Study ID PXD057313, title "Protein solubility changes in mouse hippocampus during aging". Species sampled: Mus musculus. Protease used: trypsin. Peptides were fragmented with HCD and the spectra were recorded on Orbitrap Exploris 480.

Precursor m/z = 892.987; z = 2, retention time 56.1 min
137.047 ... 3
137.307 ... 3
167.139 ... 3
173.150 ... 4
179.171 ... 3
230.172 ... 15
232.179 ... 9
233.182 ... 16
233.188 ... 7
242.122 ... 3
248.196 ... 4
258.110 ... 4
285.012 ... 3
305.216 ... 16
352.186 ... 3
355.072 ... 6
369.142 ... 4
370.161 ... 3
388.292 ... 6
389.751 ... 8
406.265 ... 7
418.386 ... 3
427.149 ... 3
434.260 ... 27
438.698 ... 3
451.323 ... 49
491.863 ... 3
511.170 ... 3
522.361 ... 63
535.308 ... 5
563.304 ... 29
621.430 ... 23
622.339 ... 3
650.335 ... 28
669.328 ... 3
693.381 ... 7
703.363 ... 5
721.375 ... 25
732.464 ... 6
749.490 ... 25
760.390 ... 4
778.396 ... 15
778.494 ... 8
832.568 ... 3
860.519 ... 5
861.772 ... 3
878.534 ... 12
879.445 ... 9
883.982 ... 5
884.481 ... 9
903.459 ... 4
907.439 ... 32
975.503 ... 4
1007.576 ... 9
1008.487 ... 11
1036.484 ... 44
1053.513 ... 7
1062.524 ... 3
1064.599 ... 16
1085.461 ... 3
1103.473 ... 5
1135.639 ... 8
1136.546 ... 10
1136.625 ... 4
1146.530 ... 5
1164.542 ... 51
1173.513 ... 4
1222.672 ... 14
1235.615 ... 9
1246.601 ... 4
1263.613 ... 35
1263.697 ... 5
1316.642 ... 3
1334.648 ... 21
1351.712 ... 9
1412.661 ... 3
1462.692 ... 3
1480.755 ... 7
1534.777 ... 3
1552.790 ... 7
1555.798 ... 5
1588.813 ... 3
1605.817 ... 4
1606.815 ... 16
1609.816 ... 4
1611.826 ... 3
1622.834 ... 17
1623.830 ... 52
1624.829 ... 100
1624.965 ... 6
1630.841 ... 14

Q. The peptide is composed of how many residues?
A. Residues: 11.

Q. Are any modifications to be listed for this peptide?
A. Yes, it has a TMTpro tag on the N-terminus and a TMTpro tag on K11.

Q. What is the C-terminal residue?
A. That is lysine (K).

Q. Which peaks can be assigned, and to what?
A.
- y1 +K[TMTpro], 451.323
- y2 +A, 522.361
- y3 +V, 621.430
- y4 +Q, 749.490
- y5 +E, 878.534
- y6 +E, 1007.576
- y7 +G, 1064.599
- y8 +A, 1135.639
- y9 +S, 1222.672
- y10 +E, 1351.712
- b1 +[TMTpro]-E, 434.260
- b2 +E, 563.304
- b3 +S, 650.335
- b4 +A, 721.375
- b5 +G, 778.396
- b6 +E, 907.439
- b7 +E, 1036.484
- b8 +Q, 1164.542
- b9 +V, 1263.613
- b10 +A, 1334.648
- y4-NH3, 732.464
- y5-H2O, 860.519
- b4-H2O, 703.363
- b5-H2O, 760.390
- b8-H2O, 1146.530
- b10-H2O, 1316.642
- a1, 406.265
- a2, 535.308
- a3, 622.339
- a4, 693.381
- a6, 879.445
- a7, 1008.487
- a8, 1136.546
- a9, 1235.615
- precursor-H2O 2+, 883.982
- precursor-NH3 2+, 884.481
- int. EQ, 258.110
- tag ion, 305.216

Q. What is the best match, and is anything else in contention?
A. [TMTpro]-EESAGEEQVAK[TMTpro] (very strong)

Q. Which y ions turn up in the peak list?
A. y1, y2, y3, y4, y5, y6, y7, y8, y9 and y10.

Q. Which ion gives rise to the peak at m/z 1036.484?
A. The ion at m/z 1036.484 is b7, corresponding to the first 7 residues (EESAGEE), charge 1+.

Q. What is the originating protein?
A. Neurofilament light polypeptide (Nefl, P08551), residues 530 to 540.